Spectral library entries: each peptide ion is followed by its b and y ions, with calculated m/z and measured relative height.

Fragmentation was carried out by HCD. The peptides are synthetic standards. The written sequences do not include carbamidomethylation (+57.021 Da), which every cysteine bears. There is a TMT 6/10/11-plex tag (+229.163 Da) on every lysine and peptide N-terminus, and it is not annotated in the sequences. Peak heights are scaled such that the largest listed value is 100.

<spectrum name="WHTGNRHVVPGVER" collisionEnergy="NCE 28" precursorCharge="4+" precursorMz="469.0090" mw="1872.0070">
<m_z>175.119 277.158 279.156 304.162 327.682 328.690 373.532 403.230 406.555 407.227 416.250 439.577 440.909 460.251 491.264 553.308 557.304 559.794 609.328 610.336 656.373 658.862 660.860</m_z>
<int>7 6 87 2 4 2 11 3 35 11 2 34 2 23 8 4 100 51 44 18 3 32 7</int>
<ann>"y1" "b2++" "y5++" "y2" "b3++" "y6++" "b7+++" "y3" "b8+++" "y11+++" "b1" "b9+++" "y12+++" "y4" "b6++" "b2" "y5" "b7++" "b8++" "y11++" "y6" "b9++" "y12++"</ann>
</spectrum>

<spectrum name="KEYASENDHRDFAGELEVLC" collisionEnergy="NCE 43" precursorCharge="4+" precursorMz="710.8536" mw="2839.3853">
<m_z>179.048 292.133 294.218 358.739 440.271 475.789 519.305 563.630 583.827 587.428 601.972 640.848 650.995 674.674 693.681 698.361 716.471 736.696 766.891 774.390 817.404 879.534 902.455 950.571 1011.508 1040.018 1104.540 1166.646 1395.716</m_z>
<int>100 30 4 13 8 9 7 2 8 6 9 3 3 5 14 47 3 33 2 4 4 3 4 2 3 4 9 2 9</int>
<ann>"y1" "y2" "b1++" "b2++" "b3++" "b4++" "b5++" "b10+++" "b6++" "b1" "b11+++" "b7++" "b12+++" "b13+++" "b14+++" "b8++" "b2" "b15+++" "b9++" "b16+++" "b17+++" "b3" "b11++" "b4" "b13++" "b14++" "b15++" "b6" "b8"</ann>
</spectrum>

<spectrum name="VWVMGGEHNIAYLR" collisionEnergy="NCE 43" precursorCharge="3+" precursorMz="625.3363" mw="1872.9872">
<m_z>175.119 288.203 329.239 443.748 451.266 515.318 522.303 563.289 565.291 614.386 620.311 635.388 745.427 749.430 802.448 859.470 886.489 988.512 1129.575 1260.615</m_z>
<int>100 12 82 7 15 73 40 13 3 62 18 30 17 45 12 27 12 23 8 3</int>
<ann>"y1" "y2" "b1" "y7++" "y3" "b2" "y4" "b8++" "y10++" "b3" "b9++" "y5" "b4" "y6" "b5" "b6" "y7" "b7" "y10" "y11"</ann>
</spectrum>

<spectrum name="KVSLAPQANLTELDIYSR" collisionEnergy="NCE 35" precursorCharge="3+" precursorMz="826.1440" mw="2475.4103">
<m_z>175.119 262.151 294.218 343.752 387.268 425.214 443.810 479.328 527.855 538.298 587.428 591.884 627.403 653.325 684.424 686.497 740.966 760.391 766.409 773.529 791.490 856.011 886.613 895.452 957.650 970.067 996.500 1026.609 1109.584 1151.657 1182.761 1223.627 1253.798 1294.664 1367.841 1422.722 1519.775 1590.812</m_z>
<int>15 5 6 8 58 9 64 100 11 56 15 52 27 14 36 8 9 7 19 22 3 3 40 20 61 5 51 2 20 4 5 29 2 37 2 8 34 6</int>
<ann>"y1" "y2" "b1++" "b2++" "b3++" "y3" "b4++" "b5++" "b6++" "y4" "b1" "b7++" "b8++" "y5" "b9++" "b2" "b10++" "y13++" "y6" "b3" "b11++" "b12++" "b4" "y7" "b5" "b14++" "y8" "b15++" "y9" "b17++" "b7" "y10" "b8" "y11" "b9" "y12" "y13" "y14"</ann>
</spectrum>

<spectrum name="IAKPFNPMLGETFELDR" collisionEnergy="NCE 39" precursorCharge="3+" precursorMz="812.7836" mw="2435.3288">
<m_z>175.119 343.254 386.278 403.230 414.291 508.339 532.273 565.360 613.887 679.407 735.949 764.460 771.549 780.389 828.981 879.505 909.431 966.453 1012.030 1017.560 1047.548 1079.537 1129.713 1210.577 1307.630 1421.673 1665.794</m_z>
<int>53 24 37 12 11 22 4 100 24 25 16 5 12 14 4 5 5 31 5 5 7 27 6 9 34 7 14</int>
<ann>"y1" "b1" "b3++" "y3" "b2" "b5++" "y4" "b6++" "b7++" "b8++" "b9++" "b10++" "b3" "y6" "b11++" "b12++" "y7" "y8" "y15++" "b14++" "y16++" "y9" "b6" "y10" "y11" "y12" "y14"</ann>
</spectrum>

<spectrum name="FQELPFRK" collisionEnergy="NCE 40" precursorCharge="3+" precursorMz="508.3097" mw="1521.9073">
<m_z>266.692 376.276 377.239 388.753 445.295 505.297 509.816 573.845 634.340 679.445 747.424 776.498 844.477 889.582 991.545 1018.625 1146.683</m_z>
<int>2 33 25 12 42 48 3 14 100 1 29 11 2 4 7 3 4</int>
<ann>"y2++" "y1" "b1" "y4++" "y5++" "b2" "y6++" "y7++" "b3" "y3" "b4" "y4" "b5" "y5" "b6" "y6" "y7"</ann>
</spectrum>

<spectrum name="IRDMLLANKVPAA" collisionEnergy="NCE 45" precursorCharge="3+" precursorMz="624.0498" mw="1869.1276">
<m_z>161.092 250.181 258.145 307.695 343.254 357.213 373.215 429.757 486.299 499.355 521.818 578.839 745.423 757.468 858.507 971.591 1042.628 1156.671</m_z>
<int>10 12 52 100 21 4 27 22 29 9 28 41 12 13 16 12 6 17</int>
<ann>"y2" "b2++" "y3" "b3++" "b1" "y4" "b4++" "b5++" "b6++" "b2" "b7++" "b8++" "b4" "b9++" "b5" "b6" "b7" "b8"</ann>
</spectrum>

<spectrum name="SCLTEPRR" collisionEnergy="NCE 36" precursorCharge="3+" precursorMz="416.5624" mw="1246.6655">
<m_z>175.119 214.640 317.202 331.220 428.273 466.243 477.233 537.284 557.315 590.317 658.363 691.365 820.407</m_z>
<int>100 91 10 2 17 6 56 6 3 20 4 15 13</int>
<ann>"y1" "y3++" "b1" "y2" "y3" "y7++" "b2" "b7++" "y4" "b3" "y5" "b4" "b5"</ann>
</spectrum>